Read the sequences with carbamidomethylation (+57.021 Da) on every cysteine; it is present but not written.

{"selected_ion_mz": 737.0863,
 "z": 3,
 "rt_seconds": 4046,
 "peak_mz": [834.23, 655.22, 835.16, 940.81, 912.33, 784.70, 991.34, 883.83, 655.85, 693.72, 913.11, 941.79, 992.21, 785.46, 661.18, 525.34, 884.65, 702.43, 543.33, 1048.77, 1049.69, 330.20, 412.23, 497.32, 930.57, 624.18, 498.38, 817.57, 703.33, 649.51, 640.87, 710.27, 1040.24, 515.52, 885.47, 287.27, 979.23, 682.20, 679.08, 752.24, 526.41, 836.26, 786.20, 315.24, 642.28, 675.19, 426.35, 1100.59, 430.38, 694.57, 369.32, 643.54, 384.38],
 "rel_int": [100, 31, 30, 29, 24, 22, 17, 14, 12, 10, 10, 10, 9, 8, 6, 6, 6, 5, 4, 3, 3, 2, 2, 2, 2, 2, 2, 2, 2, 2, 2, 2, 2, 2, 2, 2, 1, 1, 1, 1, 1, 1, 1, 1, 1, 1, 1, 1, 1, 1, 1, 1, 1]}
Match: LDTGGVVDPLAAGILDNVITKK
Match confidence: secure
Chemical formula: C98H169N25O32; Calculated monoisotopic mass: 2208.2365 Da; Precursor mass error: +0.2 ppm; Share of listed intensity explained: 66%; Bonds covered: 9 of 21; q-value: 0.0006; Protein: Chaperonin alpha subunit (TCDM_04101, V5B209); Protein positions: 465-486; Neutral mass: 2208.237 Da
Explained peaks: 834.23 [y16(2+)], 655.22 [y20-H2O(3+)], 940.81 [y19(2+)], 912.33 [y18(2+)], 784.70 [y15(2+)], 991.34 [y20(2+)], 883.83 [y17(2+)], 661.18 [y20(3+)], 525.34 [b6-H2O], 702.43 [y6], 543.33 [b6], 1048.77 [y21(2+)], 330.20 [b3], 930.57 [y8], 703.33 [y6 13C], 526.41 [b6-H2O 13C]

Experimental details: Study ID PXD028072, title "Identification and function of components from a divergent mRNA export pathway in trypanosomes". Biological source: Trypanosoma cruzi Dm28c. The proteins had been digested by trypsin. Acquisition instrument: LTQ Orbitrap XL ETD. MS2 resolution: low (0.5 m/z tolerance).